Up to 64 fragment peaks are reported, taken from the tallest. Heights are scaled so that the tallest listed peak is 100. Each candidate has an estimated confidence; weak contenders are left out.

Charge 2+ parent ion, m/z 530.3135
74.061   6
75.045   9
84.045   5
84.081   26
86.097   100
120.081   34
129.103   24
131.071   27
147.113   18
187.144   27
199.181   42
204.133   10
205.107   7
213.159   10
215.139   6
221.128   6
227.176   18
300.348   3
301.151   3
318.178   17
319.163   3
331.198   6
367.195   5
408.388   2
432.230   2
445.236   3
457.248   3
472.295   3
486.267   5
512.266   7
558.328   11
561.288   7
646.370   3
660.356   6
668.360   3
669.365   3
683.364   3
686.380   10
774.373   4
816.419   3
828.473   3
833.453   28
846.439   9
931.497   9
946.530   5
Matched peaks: 147.113 y1 | 331.198 y3 | 445.236 y4 | 558.328 y5 | 686.380 y6 | 833.453 y7 | 946.530 y8 | 227.176 b2 | 129.103 y1-H2O | 668.360 y6-H2O | 669.365 y6-NH3 | 816.419 y7-NH3 | 199.181 a2 | 84.045 imm(Q-NH3) | 84.081 imm(K-NH3) | 86.097 imm(L/I) | 120.081 imm(F)
Assignment: LLFQLNSPK
Confidence: 0.99
Modified residues: none | Theoretical neutral mass: 1058.6124 Da | Mass error: +0.0 ppm | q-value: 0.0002 | Species: Plasmodium falciparum | Observed mass: 1058.612 Da | Residues the ladder does not order: S7-P8

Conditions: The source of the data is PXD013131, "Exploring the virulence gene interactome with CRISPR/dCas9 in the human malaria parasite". The sample comes from Plasmodium falciparum 3D7. The sample: strain: 3D7. The digestion used trypsin. Acquired on Q Exactive HF-X with HCD.